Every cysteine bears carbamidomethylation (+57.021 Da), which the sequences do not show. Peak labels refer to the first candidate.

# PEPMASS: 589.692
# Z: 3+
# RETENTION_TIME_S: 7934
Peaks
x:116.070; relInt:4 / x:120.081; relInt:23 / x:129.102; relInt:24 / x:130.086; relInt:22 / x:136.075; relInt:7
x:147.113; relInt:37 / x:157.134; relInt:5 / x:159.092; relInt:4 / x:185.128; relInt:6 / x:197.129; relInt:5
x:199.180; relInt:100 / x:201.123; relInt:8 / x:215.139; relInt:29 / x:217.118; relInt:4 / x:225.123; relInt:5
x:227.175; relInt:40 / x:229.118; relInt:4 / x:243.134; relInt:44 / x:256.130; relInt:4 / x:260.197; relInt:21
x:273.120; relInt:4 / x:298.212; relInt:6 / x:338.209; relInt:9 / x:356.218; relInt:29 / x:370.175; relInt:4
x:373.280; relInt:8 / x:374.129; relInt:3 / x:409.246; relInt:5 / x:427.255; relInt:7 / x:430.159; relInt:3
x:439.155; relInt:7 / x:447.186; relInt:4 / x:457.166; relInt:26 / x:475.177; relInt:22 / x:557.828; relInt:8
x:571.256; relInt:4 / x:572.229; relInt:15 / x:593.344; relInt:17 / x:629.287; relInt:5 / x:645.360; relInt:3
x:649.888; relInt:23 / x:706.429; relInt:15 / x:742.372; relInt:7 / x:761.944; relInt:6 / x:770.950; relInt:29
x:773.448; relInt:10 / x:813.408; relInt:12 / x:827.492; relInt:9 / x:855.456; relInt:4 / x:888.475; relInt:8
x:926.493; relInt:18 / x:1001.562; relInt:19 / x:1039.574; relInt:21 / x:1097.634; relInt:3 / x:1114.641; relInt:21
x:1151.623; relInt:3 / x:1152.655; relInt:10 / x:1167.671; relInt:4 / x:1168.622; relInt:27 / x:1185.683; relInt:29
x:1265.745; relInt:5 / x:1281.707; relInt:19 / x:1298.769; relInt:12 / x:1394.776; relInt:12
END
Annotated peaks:
- 147.113: y1
- 260.197: y2
- 373.280: y3
- 773.448: y6
- 888.475: y7
- 1001.562: y8
- 1114.641: y9
- 557.828: y9++
- 1185.683: y10
- 593.344: y10++
- 1298.769: y11
- 649.888: y11++
- 706.429: y12++
- 770.950: y13++
- 827.492: y14++
- 227.175: b2
- 356.218: b3
- 1394.776: b12
- 129.102: y1-H2O
- 130.086: y1-NH3
- 1167.671: y10-H2O
- 761.944: y13-H2O++
- 338.209: b3-H2O
- 199.180: a2
- 157.134: int. LA-CO
- 185.128: int. LA
- 201.123: int. LD-CO
- 215.139: int. LE-CO
- 225.123: int. LE-H2O
- 229.118: int. LD
- 243.134: int. LE
- 298.212: int. LLA
- 427.255: int. ELLA
Proposed sequence: LLELLALLDREDILK - 0.99
Mods: none
Elemental formula: C81H143N19O24
Calculated monoisotopic mass: 1766.0553 Da
Bond coverage: 12 of 14
Source protein: Myeloid differentiation primary response protein MyD88 (Myd88, P22366)
Protein positions: 89-103
Protein's organism: Mus musculus
Neutral mass: 1766.054 Da
Order taken from the database: R10-D12

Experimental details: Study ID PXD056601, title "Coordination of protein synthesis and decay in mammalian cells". The sample is from Mus musculus. The digest was prepared with trypsin. Fragmentation: HCD; instrument: Orbitrap Exploris 480.